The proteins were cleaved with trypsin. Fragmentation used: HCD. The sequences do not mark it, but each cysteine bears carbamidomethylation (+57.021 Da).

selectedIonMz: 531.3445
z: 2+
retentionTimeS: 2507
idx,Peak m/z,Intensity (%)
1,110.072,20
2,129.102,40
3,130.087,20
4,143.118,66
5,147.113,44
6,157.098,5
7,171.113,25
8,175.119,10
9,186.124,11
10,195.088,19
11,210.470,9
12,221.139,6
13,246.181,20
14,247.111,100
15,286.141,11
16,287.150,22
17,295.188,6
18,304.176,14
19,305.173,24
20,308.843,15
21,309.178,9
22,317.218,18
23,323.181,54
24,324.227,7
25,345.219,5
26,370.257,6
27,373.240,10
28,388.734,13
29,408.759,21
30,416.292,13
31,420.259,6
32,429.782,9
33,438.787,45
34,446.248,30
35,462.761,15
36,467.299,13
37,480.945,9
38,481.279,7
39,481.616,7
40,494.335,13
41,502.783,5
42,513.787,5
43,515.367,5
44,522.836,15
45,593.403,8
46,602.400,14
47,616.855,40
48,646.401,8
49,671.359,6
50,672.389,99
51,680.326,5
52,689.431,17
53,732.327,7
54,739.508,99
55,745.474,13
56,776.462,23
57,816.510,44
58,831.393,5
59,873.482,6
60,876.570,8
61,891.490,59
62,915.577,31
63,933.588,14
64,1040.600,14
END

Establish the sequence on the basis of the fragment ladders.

Precursor (2+) at m/z 531.3445: neutral mass 1060.674 Da.

The y ladder begins at 19.018 (water plus a proton) and is read from the C-terminus:
y1 147.113: +128.095 = K
y2 246.181: +99.068 = V
y3 317.218: +71.037 = A
y(n) 739.508: +422.290 = an unread stretch
y(n) 876.570: +137.062 = H
y(n) 933.588: +57.018 = G
Gap from the last y ion to MH+: 128.09 = K

b series | from N-terminus | start H+ (1.007):
b2 186.124: +185.117 = a gap that could be G + K
b3 323.181: +137.057 = H
b(n) 646.401: +323.220 = an unread stretch
b(n) 745.474: +99.073 = V
b(n) 816.510: +71.036 = A
b(n) 915.577: +99.067 = V
Interval from the last b ion to the full peptide (MH+ less H2O): 128.09 = K

From these steps alone: KGH[323.220]VAVK.

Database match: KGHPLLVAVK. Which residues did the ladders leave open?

323.220: PLL, 323.221 by calculation
The peptide's calculated mass is 1060.676 Da.

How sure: 99%
Assigned peaks: y7 at 739.508, int. VA-CO at 143.118, b3 at 323.181, y8++ at 438.787, b8 at 816.510, y1 at 147.113, y1-H2O at 129.102, b9 at 915.577, int. VA at 171.113, b3-H2O at 305.173, b8++ at 408.759, immonium H at 110.072, y2 at 246.181, y1-NH3 at 130.087, int. GH at 195.088, y3 at 317.218, p-NH3++ at 522.836, y9 at 933.588, int. PLLVA at 494.335, y9++ at 467.299, b7 at 745.474, b2 at 186.124, b7++ at 373.240, y8 at 876.570, int. PLLVAV at 593.403, b6 at 646.401, int. PLL at 324.227, y7++ at 370.257, a3 at 295.188